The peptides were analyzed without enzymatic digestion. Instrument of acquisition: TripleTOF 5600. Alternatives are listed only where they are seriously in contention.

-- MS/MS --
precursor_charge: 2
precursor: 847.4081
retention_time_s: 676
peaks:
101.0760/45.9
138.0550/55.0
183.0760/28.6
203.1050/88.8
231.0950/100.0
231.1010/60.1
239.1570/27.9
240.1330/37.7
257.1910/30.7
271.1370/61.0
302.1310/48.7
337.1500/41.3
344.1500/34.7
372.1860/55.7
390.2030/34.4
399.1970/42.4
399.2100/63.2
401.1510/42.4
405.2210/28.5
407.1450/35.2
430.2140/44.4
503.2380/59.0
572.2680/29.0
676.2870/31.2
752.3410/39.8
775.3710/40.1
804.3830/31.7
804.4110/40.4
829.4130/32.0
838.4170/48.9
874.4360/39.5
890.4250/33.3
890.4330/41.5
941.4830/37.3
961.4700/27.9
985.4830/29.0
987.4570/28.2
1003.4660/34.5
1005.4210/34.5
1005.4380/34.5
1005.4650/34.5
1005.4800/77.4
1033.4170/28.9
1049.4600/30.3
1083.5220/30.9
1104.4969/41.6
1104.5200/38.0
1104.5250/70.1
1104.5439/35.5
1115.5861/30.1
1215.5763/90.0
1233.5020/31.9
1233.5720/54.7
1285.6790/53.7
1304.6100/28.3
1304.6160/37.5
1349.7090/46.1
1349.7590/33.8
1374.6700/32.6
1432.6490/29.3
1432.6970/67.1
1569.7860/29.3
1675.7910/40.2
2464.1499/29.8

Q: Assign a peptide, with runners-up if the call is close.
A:
1. TEAQKGFQDVEAQAAT (99%)

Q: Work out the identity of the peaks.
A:
* 390.2030 = y_4
* 804.3830 = y_8
* 231.0950 = b_2
* 302.1310 = b_3
* 890.4330 = b_8
* 1005.4650 = b_9
* 503.2380 = b_9++
* 1104.5250 = b_10
* 1233.5720 = b_11
* 1304.6100 = b_12
* 1432.6490 = b_13
* 752.3410 = b_14++
* 372.1860 = y_4-H2O
* 572.2680 = y_6-H2O
* 1374.6700 = y_13-H2O
* 987.4570 = b_9-H2O
* 1215.5763 = b_11-H2O
* 203.1050 = a_2
* 838.4170 = prec-H2O++
* 271.1370 = int AQA
* 344.1500 = int DVE

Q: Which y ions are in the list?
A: y4 and y8.

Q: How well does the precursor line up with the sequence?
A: The m/z should be 847.4050 in theory, so the error is +3.6 ppm.

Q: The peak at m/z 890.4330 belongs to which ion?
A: Peak m/z 890.4330 -> b_8: the first 8 residues (TEAQKGFQ), charge 1+.